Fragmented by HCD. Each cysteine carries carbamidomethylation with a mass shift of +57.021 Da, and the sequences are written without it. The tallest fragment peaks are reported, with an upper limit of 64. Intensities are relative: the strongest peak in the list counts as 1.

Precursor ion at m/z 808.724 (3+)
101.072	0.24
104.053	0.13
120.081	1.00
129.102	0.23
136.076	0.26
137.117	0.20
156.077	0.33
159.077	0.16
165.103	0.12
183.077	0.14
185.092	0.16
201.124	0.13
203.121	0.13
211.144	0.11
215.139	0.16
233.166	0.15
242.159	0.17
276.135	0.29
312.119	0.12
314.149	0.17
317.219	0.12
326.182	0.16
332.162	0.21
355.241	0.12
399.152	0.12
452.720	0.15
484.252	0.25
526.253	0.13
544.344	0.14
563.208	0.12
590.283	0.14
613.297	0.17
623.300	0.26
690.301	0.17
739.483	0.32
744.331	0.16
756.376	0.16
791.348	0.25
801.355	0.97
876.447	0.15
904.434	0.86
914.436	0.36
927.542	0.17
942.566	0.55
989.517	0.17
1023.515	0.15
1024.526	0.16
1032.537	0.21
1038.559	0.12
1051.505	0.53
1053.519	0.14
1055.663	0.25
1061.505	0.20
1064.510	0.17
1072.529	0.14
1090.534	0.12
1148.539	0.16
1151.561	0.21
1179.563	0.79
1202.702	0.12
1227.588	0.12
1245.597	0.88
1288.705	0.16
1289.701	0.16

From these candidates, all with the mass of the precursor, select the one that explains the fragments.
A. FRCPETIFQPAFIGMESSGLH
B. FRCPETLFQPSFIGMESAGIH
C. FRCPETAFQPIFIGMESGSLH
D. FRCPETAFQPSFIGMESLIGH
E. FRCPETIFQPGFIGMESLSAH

B

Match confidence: confident
Peak assignments:
101.072 imm. Q
104.053 imm. M
120.081 imm. F
156.077 y1
159.077 SA internal
185.092 PS internal
215.139 TL internal
276.135 FQ internal
314.149 PSF-H2O internal
326.182 y3
332.162 PSF internal
452.720 b7 2+
484.252 y5
526.253 b8 2+
590.283 b9 2+
613.297 y6
623.300 y12 2+
690.301 b5
744.331 y7
791.348 b6
801.355 y8
904.434 b7
914.436 y9
1051.505 b8
1061.505 y10
1148.539 y11
1151.561 a9
1179.563 b9
1227.588 y12-H2O
1245.597 y12